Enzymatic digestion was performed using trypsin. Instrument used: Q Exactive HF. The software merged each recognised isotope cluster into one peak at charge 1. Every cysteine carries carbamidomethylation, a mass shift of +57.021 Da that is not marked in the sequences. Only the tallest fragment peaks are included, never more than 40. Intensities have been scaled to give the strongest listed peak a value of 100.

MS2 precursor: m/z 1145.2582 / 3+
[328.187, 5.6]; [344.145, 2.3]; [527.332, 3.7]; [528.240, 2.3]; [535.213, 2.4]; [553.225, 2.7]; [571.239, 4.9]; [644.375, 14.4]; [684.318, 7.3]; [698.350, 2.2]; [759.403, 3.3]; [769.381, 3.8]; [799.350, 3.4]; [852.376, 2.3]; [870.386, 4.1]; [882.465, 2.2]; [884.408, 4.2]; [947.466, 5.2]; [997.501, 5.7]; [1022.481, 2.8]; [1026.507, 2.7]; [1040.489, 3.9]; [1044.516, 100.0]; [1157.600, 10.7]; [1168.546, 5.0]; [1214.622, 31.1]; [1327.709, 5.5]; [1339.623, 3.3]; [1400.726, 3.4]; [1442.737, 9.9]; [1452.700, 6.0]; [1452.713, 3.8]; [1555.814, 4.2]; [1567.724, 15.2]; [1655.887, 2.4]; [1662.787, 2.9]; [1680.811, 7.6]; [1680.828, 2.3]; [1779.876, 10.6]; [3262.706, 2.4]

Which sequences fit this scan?
1. EDGPTALDAGLQGNIDLVVLDLGLPGMDGLEVAR - confident, 99%

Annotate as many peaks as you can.
328.187: int DLV, 553.225: b6-H2O, 571.239: b6, 644.375: y6, 684.318: b7, 759.403: y7, 799.350: b8, 852.376: b9-H2O, 870.386: b9, 947.466: y9, 1022.481: b11-H2O, 1026.507: y10-H2O, 1040.489: b11, 1044.516: y10, 1157.600: y11, 1168.546: b12, 1214.622: y12, 1327.709: y13, 1339.623: b14, 1442.737: y14, 1452.700: b15, 1555.814: y15, 1567.724: b16, 1662.787: b17-H2O, 1680.811: b17, 1779.876: b18

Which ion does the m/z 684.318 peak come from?
At m/z 684.318: b7, corresponding to the first 7 residues (EDGPTAL), charge 1+.

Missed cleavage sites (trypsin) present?
No site was missed.

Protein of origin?
Sensory transduction protein regX3 (regX2, A0ABY3Z6H5), residues 32 to 65.

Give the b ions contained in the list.
b6, b7, b8, b9, b11, b12, b14, b15, b16, b17 and b18.